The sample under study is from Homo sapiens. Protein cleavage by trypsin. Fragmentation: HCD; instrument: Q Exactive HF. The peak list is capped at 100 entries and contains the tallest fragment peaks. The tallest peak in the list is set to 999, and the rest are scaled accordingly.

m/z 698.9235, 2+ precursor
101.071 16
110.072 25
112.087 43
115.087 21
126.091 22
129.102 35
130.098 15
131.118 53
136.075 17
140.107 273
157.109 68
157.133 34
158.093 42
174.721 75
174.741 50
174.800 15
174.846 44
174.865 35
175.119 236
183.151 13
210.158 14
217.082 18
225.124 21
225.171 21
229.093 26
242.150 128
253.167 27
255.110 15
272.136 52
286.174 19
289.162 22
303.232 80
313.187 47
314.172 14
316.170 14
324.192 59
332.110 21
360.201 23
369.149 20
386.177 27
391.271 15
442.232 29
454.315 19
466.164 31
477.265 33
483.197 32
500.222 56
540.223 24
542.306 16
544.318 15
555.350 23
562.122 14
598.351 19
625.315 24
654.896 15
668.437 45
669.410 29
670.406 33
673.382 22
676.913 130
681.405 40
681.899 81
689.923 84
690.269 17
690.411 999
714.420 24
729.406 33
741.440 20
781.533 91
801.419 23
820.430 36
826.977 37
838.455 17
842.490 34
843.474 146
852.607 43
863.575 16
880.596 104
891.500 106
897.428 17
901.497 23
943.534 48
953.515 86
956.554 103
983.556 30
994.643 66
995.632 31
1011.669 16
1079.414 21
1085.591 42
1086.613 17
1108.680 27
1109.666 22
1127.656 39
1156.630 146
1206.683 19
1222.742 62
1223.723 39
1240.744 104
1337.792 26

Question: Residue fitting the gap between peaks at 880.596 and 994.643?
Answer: Measured gap 114.047 versus residue mass 114.043: a match to asparagine (N).

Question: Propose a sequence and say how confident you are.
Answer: RLK[Propionyl]TLLVNNNR
How sure: 90%
Close rivals: none found

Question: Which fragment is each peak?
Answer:
y1+	175.119
y2+	289.162
y6+	729.406
y7+	842.490
y8+	943.534
y9+	1127.656
y10+	1240.744
b3+	454.315
b4+	555.350
b5+	668.437
b6+	781.533
b6++	391.271
b7+	880.596
b8+	994.643
b9+	1108.680
b10+	1222.742
y1-H2O+	157.109
y1-NH3+	158.093
y2-NH3+	272.136
y3-NH3+	386.177
y4-NH3+	500.222
y10-NH3+	1223.723
b2-NH3+	253.167
b7-NH3+	863.575
a7+	852.607
p-H2O++	689.923
p-NH3++	690.411
internal-NN	229.093
imm(R-NH3)	112.087